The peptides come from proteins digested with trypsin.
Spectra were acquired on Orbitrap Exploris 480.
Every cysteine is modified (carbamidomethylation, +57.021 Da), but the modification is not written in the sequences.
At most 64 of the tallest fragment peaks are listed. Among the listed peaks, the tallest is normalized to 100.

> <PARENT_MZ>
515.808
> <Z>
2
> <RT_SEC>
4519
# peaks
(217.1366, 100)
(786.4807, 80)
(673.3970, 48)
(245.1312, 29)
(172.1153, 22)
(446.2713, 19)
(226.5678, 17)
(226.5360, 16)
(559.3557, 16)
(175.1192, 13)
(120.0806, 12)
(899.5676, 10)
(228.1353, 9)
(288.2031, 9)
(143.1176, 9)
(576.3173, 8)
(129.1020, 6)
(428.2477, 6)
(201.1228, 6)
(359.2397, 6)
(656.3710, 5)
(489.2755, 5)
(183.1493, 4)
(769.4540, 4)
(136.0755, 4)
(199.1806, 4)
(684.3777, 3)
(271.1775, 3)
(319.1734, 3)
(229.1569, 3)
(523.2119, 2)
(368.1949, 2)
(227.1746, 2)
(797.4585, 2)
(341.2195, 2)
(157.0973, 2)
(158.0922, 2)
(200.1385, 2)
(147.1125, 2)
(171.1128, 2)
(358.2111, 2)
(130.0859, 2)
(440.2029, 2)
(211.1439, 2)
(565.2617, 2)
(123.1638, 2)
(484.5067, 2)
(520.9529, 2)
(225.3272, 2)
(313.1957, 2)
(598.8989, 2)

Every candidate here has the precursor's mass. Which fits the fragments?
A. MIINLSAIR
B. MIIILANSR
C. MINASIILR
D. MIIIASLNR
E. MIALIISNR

MIINLSAIR (A). How many b and y ions does each candidate match? 10 for A, 7 for B, 5 for C, 7 for D and 5 for E.

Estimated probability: 99%
Fragment matches: y1 = 175.12 | y2 = 288.20 | y3 = 359.24 | y4 = 446.27 | y5 = 559.36 | y6 = 673.40 | y7 = 786.48 | y8 = 899.57 | b2 = 245.13 | b3 = 358.21 | y1-NH3 = 158.09 | y2-NH3 = 271.18 | y6-NH3 = 656.37 | y7-NH3 = 769.45 | a2 = 217.14 | int. II-CO = 199.18 | int. IN-CO = 200.14 | int. LS = 201.12 | int. II = 227.17 | int. IN = 228.14 | int. IIN = 341.22 | int. INLS = 428.25